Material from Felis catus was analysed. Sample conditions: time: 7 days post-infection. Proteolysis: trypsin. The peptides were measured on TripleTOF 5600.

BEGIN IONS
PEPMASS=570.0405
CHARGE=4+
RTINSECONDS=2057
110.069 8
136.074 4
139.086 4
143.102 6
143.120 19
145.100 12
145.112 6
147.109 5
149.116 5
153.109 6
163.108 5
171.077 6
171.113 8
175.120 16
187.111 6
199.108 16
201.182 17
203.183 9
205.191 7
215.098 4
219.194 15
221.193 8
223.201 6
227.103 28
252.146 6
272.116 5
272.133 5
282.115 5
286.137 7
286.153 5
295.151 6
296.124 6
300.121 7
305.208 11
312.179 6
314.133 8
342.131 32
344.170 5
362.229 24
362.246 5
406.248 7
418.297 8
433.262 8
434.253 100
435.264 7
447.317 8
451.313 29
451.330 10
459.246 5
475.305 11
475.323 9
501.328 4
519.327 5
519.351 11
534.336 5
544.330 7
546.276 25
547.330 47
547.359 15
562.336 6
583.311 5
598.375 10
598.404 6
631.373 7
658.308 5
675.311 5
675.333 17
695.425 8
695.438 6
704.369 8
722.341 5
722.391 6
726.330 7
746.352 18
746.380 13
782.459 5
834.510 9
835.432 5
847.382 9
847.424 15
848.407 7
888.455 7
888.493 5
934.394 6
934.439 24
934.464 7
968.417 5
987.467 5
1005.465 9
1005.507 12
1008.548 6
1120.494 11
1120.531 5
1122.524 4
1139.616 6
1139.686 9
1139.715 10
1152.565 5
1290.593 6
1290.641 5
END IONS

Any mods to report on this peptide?
Yes, it bears an iTRAQ 8-plex tag on the N-terminus.

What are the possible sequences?
[iTRAQ8plex]-ELPEDVGLDASTAESFHR (probable)

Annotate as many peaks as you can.
110.069 is imm H; 175.120 is y1; 286.137 is internal GLD; 295.151 is y2-17; 305.208 is tag ion; 312.179 is y2; 434.253 is b1; 459.246 is y3; 519.351 is a2; 546.276 is y4; 547.330 is b2; 675.311 is y5; 746.352 is y6; 888.455 is b5; 934.439 is y8; 987.467 is y9-18; 1005.465 is y9; 1120.494 is y10; 1139.616 is b8-18; 1290.593 is y12

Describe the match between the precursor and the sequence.
Against the calculated m/z of 570.0380, the error is +4.4 ppm.